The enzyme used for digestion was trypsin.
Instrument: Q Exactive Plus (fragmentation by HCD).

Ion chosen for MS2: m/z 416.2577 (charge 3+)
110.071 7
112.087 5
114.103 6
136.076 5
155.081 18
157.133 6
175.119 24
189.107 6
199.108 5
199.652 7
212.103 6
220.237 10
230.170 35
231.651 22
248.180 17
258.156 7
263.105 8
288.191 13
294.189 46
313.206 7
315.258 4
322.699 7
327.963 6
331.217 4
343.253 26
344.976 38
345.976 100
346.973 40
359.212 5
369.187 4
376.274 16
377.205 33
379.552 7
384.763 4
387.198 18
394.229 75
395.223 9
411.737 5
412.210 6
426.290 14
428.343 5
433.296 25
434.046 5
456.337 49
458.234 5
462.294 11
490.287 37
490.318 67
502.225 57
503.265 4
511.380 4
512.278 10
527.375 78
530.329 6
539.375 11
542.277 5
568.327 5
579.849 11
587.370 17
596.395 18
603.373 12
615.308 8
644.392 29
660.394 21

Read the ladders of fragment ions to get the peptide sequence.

The neutral mass calculated from the precursor m/z 416.2577 and charge 3+ is 1245.751 Da.

Series: y; read from: C-terminus; start: water plus a proton (19.018):
y1 376.274: +357.256 = K(+229.16)
y2 433.296: +57.022 = G
y3 490.318: +57.022 = G
y4 587.370: +97.052 = P
y5 644.392: +57.022 = G
Step from the final y ion to the whole peptide (MH+): 602.37 = an unassigned stretch

b-ion series, N-terminus onward, starting at 1.007 (a proton):
b1 377.205: +376.198 = M(+15.99) with the terminal +229.16
b2 490.287: +113.082 = L/I
b3 603.373: +113.086 = L/I
b4 660.394: +57.021 = G

The matched sequence, [+229.1629]-M[+15.9949]IIGPGGK[+229.1629], has a theoretical mass of 1245.752 Da. Telling L from I takes more than these masses.

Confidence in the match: 0.99
Labelled peaks:
* 212.103 = int(GPG)
* 230.170 = cleaved tag
* 294.189 = y4 2+
* 322.699 = y5 2+
* 376.274 = y1
* 377.205 = b1
* 426.290 = b2-CH4SO
* 433.296 = y2
* 462.294 = a2
* 490.287 = b2
* 490.318 = y3
* 539.375 = b3-CH4SO
* 587.370 = y4
* 596.395 = b4-CH4SO
* 603.373 = b3
* 644.392 = y5
* 660.394 = b4